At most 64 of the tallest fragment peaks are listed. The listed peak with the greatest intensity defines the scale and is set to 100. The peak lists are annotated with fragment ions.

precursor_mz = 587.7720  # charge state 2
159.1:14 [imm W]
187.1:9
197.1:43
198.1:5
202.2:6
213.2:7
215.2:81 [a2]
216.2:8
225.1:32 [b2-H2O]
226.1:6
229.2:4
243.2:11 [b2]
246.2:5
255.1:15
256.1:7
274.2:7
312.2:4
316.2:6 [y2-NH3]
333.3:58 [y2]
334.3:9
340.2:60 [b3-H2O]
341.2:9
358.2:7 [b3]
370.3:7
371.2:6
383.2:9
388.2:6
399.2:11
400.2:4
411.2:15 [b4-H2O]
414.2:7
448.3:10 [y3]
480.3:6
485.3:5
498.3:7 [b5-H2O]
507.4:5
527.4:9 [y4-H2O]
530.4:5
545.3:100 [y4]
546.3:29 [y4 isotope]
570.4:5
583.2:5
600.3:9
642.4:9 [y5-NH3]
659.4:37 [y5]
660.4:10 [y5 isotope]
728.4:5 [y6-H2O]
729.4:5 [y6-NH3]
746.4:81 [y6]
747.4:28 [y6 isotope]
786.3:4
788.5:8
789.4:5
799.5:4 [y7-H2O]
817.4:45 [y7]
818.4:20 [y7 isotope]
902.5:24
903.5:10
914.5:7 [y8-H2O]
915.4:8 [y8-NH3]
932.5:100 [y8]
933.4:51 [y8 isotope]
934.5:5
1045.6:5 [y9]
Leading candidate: ELDASNPDWK
Probability correct: 99%
Formula: C51H75N13O19 | Matched intensity: 75% | Measured neutral mass: 1173.529 Da

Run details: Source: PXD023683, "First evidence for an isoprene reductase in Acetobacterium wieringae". Sample conditions: organism: enrichment culture (Acetobacterium wieringae and Comamonas sp.); material: cells; medium: H2/bicarbonate minimal medium; treatment: no isoprene; time: 10 days. Enzyme: trypsin. Data were collected with HCD fragmentation on Orbitrap Fusion Lumos. Fragment m/z values are accurate only to about 0.5.